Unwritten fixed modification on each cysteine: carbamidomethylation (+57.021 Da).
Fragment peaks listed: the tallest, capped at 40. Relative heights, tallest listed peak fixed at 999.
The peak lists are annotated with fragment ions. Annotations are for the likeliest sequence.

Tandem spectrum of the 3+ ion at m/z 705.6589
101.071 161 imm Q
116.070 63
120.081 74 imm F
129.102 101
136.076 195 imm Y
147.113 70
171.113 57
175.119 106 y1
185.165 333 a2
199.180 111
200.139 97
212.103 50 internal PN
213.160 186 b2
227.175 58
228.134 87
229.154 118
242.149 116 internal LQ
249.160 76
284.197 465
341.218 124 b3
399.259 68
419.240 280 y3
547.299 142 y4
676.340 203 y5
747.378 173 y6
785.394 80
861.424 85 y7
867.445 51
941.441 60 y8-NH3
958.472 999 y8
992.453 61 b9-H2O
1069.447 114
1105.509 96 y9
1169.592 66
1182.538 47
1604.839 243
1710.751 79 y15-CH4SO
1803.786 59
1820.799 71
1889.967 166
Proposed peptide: VLQSYNGTM[+15.9949]M[+15.9949]PNAEQPFR (confidence 99%)
PTMs: oxidation on M9 and oxidation on M10; Calculated mass: 2113.9561 Da; Mass error: -0.6 ppm; Backbone bonds with an ion: 10 of 17; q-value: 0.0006; Precursor neutral mass: 2113.955 Da

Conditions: The analysed material came from Nicotiana benthamiana. Experimental condition: material: leaf nuclear fractions and isolated Cajal bodies; extract: fluorescence-activated sorted nuclei and particles, crosslink reversed; method: label-free, Orbitrap Exploris 480, top20 HCD; pooled peak list. Enzyme: trypsin. The peak lists were processed by MaxQuant, which moves fragments of known charge to their 1+ m/z.